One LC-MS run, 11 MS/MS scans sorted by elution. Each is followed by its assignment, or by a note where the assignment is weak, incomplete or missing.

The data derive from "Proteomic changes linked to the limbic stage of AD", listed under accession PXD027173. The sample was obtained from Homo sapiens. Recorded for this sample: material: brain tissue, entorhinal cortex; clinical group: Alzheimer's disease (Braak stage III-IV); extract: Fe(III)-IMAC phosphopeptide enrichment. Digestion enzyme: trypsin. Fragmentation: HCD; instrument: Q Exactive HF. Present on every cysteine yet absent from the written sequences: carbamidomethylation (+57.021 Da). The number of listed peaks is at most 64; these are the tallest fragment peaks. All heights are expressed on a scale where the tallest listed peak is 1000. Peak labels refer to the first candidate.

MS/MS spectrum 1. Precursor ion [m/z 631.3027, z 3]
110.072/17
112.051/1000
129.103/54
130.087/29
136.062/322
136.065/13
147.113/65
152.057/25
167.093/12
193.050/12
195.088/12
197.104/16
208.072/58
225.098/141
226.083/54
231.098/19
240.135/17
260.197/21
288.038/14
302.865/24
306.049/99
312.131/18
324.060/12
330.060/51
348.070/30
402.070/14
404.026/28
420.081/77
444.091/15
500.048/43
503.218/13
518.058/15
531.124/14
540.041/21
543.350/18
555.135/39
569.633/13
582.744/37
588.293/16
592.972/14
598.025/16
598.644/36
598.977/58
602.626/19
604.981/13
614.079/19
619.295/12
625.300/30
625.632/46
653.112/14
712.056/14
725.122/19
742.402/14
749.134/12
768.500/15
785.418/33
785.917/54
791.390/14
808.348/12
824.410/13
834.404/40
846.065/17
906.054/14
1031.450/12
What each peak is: 225.098 [b2]; 147.113 [y1]; 598.977 [prec-H3PO4^3 13C]; 785.917 [y15-H3PO4^2 13C]; 129.103 [y1-H2O]; 625.632 [prec-NH3^3]; 834.404 [y15^2]; 598.644 [prec-H3PO4^3]; 785.418 [y15-H3PO4^2]; 625.300 [prec-H2O^3]; 130.087 [y1-NH3]; 260.197 [y2]; 312.131 [b3]; 543.350 [y5]; 110.072 [imm(H)]; 197.104 [a2]; 768.500 [y7]; 824.410 [b16-H3PO4^2]; 808.348 [b15-NH3^2]
Proposed sequence: SHSSQSSQQS(+79.97)PKPSVIK 0.75 or SHSS(+79.97)QSSQQSPKPSVIK 0.05 or none of these 0.20

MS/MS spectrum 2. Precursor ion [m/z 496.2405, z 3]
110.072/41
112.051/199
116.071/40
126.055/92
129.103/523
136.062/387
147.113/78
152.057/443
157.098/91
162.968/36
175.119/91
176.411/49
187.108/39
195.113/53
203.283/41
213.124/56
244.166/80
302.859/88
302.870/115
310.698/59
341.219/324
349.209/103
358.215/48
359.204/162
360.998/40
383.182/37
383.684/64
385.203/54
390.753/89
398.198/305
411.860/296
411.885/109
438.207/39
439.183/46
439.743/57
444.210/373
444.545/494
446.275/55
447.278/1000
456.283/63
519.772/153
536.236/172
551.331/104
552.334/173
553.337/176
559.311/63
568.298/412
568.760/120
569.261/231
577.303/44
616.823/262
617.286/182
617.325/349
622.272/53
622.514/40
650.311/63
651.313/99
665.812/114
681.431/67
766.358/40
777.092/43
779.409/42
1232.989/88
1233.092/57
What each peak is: 129.103 [a2]; 444.545 [y11^3 13C]; 568.298 [y10-H3PO4^2]; 444.210 [y11^3]; 617.325 [y11-H3PO4^2 13C]; 398.198 [y6^2]; 411.860 [y10^3]; 616.823 [y11-H3PO4^2]; 617.286 [y10^2]; 536.236 [PPPED internal]; 359.204 [y3]; 519.772 [y9-H3PO4^2]; 568.760 [y9^2]; 665.812 [y11^2]; 349.209 [y6-H3PO4^2]; 157.098 [b2]; 175.119 [y1]; 439.183 [PPED internal]; 577.303 [b6]
Proposed sequence: GVPPPEDLRS(+79.97)PSR 0.98

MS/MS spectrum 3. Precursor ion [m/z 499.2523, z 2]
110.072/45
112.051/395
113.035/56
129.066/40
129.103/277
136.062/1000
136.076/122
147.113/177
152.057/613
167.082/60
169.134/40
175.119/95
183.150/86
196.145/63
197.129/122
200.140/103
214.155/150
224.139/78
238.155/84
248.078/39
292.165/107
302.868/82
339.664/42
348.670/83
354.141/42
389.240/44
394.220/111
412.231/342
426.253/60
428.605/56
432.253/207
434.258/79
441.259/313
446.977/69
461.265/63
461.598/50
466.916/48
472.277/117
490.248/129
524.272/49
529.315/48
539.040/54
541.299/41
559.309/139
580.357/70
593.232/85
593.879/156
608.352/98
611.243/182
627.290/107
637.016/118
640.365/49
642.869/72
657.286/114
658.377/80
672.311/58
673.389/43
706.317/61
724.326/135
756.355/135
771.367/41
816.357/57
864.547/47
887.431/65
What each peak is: 129.103 [y1-H2O]; 147.113 [y1]; 214.155 [a2]; 559.309 [y5-H3PO4]; 756.355 [y6]; 490.248 [prec-H2O^2]; 472.277 [y4-H3PO4]; 657.286 [y5]; 658.377 [y6-H3PO4]; 224.139 [b2-H2O]; 389.240 [y3]
Proposed sequence: QLVST(+79.97)LEK 0.65 or QLVS(+79.97)TLEK 0.25

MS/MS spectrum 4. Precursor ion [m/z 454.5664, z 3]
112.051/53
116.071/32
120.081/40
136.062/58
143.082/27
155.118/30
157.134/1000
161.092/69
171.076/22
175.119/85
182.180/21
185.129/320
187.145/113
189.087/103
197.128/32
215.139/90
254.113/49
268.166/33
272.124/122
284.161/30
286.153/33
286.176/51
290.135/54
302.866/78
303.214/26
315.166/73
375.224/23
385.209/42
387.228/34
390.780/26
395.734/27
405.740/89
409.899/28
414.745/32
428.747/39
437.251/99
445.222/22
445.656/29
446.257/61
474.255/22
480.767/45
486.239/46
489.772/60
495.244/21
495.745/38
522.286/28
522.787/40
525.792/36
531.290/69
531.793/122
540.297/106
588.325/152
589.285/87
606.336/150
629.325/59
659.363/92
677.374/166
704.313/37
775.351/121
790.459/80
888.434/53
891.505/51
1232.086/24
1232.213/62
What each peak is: 157.134 [a2]; 185.129 [b2]; 677.374 [y6-H3PO4]; 606.336 [y5-H3PO4]; 272.124 [TST-H2O internal]; 775.351 [y6]; 187.145 [IT-CO internal]; 540.297 [y10-H3PO4^2]; 189.087 [TS internal]; 215.139 [IT internal]; 589.285 [y10^2]; 175.119 [y1]; 790.459 [y7-H3PO4]; 161.092 [TS-CO internal]; 446.257 [y8-H3PO4^2]; 489.772 [y9-H3PO4^2]; 290.135 [TST internal]; 888.434 [y7]; 286.176 [b3]; 891.505 [y8-H3PO4]; 486.239 [y8-H2O^2]; 120.081 [imm(F)]; 704.313 [y5]; 268.166 [b3-H2O]; 197.128 [IT-H2O internal]; 395.734 [y7-H3PO4^2]; 303.214 [y2]; 474.255 [b5]; 171.076 [TS-H2O internal]; 495.244 [y8^2]
Proposed sequence: AITSTLASS(+79.97)FKR 0.50 or AITSTLAS(+79.97)SFKR 0.45

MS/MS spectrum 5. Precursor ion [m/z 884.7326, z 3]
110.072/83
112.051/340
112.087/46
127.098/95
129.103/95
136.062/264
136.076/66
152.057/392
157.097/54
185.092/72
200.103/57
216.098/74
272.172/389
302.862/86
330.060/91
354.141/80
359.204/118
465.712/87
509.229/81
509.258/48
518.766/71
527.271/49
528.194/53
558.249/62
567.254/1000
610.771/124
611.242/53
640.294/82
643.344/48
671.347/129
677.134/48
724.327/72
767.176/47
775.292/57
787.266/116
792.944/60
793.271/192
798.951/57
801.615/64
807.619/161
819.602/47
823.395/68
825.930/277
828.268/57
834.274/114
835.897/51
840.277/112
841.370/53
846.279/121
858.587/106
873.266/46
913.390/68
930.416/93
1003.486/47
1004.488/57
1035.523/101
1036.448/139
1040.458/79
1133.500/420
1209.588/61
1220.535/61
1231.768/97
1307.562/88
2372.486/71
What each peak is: 567.254 [y10^2]; 1133.500 [y10]; 272.172 [y2]; 1036.448 [y9]; 671.347 [y6]; 610.771 [y11^2]; 359.204 [y3]; 1035.523 [y10-H3PO4]; 930.416 [b9]; 1307.562 [y12]; 640.294 [b6-H2O]; 216.098 [SQ internal]; 185.092 [SP internal]; 913.390 [b9-NH3]; 558.249 [y10-H2O^2]; 1209.588 [y12-H3PO4]; 1220.535 [y11]; 200.103 [b2]; 157.097 [SP-CO internal]; 841.370 [b8-H2O]; 528.194 [b5-NH3]; 112.087 [imm(R-NH3)]
Proposed sequence: QAEDTISNASSQLSSPPTS(+79.97)PQSSPR 0.80 or QAEDTISNASSQLSSPPT(+79.97)SPQSSPR 0.05

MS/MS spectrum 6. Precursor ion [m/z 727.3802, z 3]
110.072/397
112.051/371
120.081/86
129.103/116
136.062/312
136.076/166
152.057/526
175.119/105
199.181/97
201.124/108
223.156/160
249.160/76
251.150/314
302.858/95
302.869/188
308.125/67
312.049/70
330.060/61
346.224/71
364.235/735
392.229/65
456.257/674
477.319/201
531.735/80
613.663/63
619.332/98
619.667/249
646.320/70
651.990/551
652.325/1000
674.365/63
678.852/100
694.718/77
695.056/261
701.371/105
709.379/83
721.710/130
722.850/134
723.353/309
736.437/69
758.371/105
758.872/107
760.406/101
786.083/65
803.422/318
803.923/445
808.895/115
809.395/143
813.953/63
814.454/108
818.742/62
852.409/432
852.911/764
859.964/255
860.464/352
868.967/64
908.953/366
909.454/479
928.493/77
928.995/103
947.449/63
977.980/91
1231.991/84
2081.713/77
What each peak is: 652.325 [y18^3 13C]; 852.911 [y16^2 13C]; 364.235 [b3]; 456.257 [y4]; 651.990 [y18^3]; 909.454 [y17^2 13C]; 803.923 [y16-H3PO4^2 13C]; 852.409 [y16^2]; 110.072 [imm(H)]; 908.953 [y17^2]; 860.464 [y17-H3PO4^2 13C]; 803.422 [y16-H3PO4^2]; 859.964 [y17-H3PO4^2]; 477.319 [b4]; 809.395 [y15^2 13C]; 722.850 [y13^2]; 721.710 [prec-NH3^3]; 808.895 [y15^2]; 814.454 [b16-H3PO4^2 13C]; 758.872 [y14^2 13C]; 175.119 [y1]; 758.371 [y14^2]; 928.995 [y18-H3PO4^2 13C]; 199.181 [a2]; 709.379 [y14-H3PO4^2]; 928.493 [y18-H3PO4^2]; 694.718 [prec-H3PO4^3]; 346.224 [b3-H2O]; 736.437 [b7]; 813.953 [b16-H3PO4^2]; 947.449 [y8]
Proposed sequence: LIHLSTAPEASLPARS(+79.97)PPSR 0.90

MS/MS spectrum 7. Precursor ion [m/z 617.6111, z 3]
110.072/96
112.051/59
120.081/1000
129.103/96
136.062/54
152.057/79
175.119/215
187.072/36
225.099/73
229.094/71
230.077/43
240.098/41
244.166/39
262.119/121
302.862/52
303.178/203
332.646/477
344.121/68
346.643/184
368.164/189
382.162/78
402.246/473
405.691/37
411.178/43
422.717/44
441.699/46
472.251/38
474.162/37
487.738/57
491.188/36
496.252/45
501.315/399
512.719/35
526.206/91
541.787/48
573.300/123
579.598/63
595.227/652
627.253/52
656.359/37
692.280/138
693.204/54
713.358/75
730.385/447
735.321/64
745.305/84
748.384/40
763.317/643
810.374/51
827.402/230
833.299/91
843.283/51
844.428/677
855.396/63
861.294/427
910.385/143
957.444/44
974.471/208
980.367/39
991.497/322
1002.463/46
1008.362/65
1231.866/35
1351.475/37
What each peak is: 175.119 [y1]; 573.300 [y5]; 230.077 [b3]; 472.251 [y4]
Proposed sequence: DGGEALVS(+79.97)PDGTVTEAPR 0.55 or none of these 0.45

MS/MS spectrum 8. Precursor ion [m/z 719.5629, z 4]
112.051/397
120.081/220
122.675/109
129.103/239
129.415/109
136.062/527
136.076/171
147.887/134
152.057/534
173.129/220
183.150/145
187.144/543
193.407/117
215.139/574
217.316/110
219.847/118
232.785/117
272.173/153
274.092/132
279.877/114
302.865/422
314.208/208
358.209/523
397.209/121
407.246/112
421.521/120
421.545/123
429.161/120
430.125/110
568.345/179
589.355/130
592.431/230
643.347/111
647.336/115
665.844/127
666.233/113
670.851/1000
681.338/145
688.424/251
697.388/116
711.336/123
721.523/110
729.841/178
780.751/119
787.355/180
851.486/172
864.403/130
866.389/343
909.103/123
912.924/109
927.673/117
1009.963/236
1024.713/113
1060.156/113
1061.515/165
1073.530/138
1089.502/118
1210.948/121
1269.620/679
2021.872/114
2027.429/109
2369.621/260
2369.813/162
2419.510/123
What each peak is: 866.389 [y15^2]; 1009.963 [y18^2]; 120.081 [imm(F)]; 787.355 [y13^2]; 729.841 [y12^2]; 136.076 [imm(Y)]; 1061.515 [y9]; 272.173 [y2]; 711.336 [y19^3]; 647.336 [y5]
Proposed sequence: S(+79.97)SM(+15.99)ASSPISSISADSFYADIDHHTPR 0.35 or SSM(+15.99)ASS(+79.97)PISSISADSFYADIDHHTPR 0.25 or SS(+79.97)M(+15.99)ASSPISSISADSFYADIDHHTPR 0.15 or SSM(+15.99)AS(+79.97)SPISSISADSFYADIDHHTPR 0.10

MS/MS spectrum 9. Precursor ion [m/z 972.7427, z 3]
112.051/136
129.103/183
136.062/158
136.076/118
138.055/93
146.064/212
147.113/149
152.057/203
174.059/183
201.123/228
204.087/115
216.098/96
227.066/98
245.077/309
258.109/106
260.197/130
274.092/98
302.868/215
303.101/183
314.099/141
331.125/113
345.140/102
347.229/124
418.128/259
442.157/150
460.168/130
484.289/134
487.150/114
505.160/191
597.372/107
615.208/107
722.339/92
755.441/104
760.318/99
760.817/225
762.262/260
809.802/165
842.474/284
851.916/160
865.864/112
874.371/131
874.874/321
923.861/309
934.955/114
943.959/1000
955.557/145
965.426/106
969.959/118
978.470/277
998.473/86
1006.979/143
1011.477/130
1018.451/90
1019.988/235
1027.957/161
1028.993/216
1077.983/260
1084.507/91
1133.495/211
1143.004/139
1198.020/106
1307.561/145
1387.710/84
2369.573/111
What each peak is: 943.959 [y18^2]; 245.077 [ED internal]; 842.474 [y8]; 978.470 [y19-H3PO4^2]; 1077.983 [y20^2]; 762.262 [b6]; 418.128 [b3]; 201.123 [LS internal]; 1028.993 [y20-H3PO4^2]; 146.064 [a1]; 1133.495 [y21-H2O^2]; 505.160 [b4]; 129.103 [y1-H2O]; 174.059 [b1]; 303.101 [b2]; 851.916 [y16^2]; 147.113 [y1]; 1307.561 [y24^2]; 955.557 [y9]; 484.289 [y4]; 460.168 [EDSQ internal]; 347.229 [y3]; 934.955 [y18-H2O^2]; 487.150 [b4-H2O]; 331.125 [DSQ internal]; 615.208 [b5-H2O]; 597.372 [y5]; 1198.020 [y22-NH3^2]; 258.109 [QE internal]; 755.441 [y7]; 345.140 [SQE internal]; 227.066 [ED-H2O internal]; 216.098 [SQ internal]; 1018.451 [y19-H2O^2]; 1387.710 [y13]
Proposed sequence: (+42.01)-MEDSQETS(+79.97)PSSNNSSEELSSALHLSK 0.90

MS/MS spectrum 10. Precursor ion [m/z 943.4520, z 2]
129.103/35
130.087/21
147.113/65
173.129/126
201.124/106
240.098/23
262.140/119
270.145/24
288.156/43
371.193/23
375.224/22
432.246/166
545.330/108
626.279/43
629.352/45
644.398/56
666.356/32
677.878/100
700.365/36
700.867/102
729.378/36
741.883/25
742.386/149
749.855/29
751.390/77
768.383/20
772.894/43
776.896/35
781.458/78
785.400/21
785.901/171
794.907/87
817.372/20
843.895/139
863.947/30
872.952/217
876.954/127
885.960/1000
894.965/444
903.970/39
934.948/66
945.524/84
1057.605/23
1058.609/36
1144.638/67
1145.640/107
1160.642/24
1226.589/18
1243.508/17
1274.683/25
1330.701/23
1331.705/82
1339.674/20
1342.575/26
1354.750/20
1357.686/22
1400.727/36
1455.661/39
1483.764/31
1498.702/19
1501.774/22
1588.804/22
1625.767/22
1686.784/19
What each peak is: 432.246 [y4]; 173.129 [a2]; 262.140 [y2]; 545.330 [y5]; 201.124 [b2]; 781.458 [y7]; 1144.638 [y10]; 147.113 [y1]; 644.398 [y6]; 288.156 [b3]; 700.365 [y13-H3PO4^2]; 129.103 [y1-H2O]; 270.145 [b3-H2O]; 371.193 [b4-H2O]; 1057.605 [y9]; 1330.701 [y12]; 375.224 [y3]; 130.087 [y1-NH3]
Proposed sequence: SLSTS(+79.97)GESLYHVLGLDK 0.90 or SLST(+79.97)SGESLYHVLGLDK 0.05

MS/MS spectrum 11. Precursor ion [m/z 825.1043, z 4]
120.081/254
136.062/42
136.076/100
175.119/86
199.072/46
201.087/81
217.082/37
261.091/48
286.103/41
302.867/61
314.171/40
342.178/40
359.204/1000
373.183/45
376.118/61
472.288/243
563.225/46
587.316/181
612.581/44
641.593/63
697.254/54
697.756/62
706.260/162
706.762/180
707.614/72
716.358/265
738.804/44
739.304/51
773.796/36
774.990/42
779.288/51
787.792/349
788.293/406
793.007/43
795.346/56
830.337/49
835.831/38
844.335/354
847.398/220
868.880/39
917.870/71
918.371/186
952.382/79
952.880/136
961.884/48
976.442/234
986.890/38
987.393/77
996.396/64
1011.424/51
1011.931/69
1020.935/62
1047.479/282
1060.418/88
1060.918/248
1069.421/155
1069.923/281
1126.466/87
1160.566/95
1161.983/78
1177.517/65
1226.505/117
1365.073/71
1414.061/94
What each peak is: 359.204 [y3]; 788.293 [b13^2 13C]; 844.335 [b14^2]; 787.792 [b13^2]; 1047.479 [y9]; 1069.923 [b18^2 13C]; 716.358 [y6]; 120.081 [imm(F)]; 1060.918 [b18-NH3^2]; 472.288 [y4]; 976.442 [y8]; 847.398 [y7]; 587.316 [y5]; 706.762 [b12^2 13C]; 706.260 [b12^2]; 1069.421 [b18^2]; 952.880 [b16-NH3^2]; 136.076 [imm(Y)]; 1160.566 [y10]; 1060.418 [b18-H2O^2]; 175.119 [y1]; 201.087 [AE internal]; 952.382 [b16-H2O^2]; 917.870 [b15^2]; 996.396 [b17-NH3^2]; 697.756 [b12-H2O^2 13C]; 376.118 [MED internal]; 795.346 [b14-H3PO4^2]; 697.254 [b12-H2O^2]; 739.304 [b13-H3PO4^2 13C]; 261.091 [EM internal]; 199.072 [TD-H2O internal]; 563.225 [b14^3]; 373.183 [b3]; 738.804 [b13-H3PO4^2]; 342.178 [y3-NH3]; 314.171 [EIA internal]; 868.880 [b15-H3PO4^2]; 217.082 [TD internal]
Proposed sequence: RTDS(+79.97)THSSNESEYIFSSEIAEMEDIPSR 0.25 or RTDSTHSSNES(+79.97)EYIFSSEIAEMEDIPSR 0.20 or RTDSTHSS(+79.97)NESEYIFSSEIAEMEDIPSR 0.20 or RTDSTHS(+79.97)SNESEYIFSSEIAEMEDIPSR 0.20 or none of these 0.15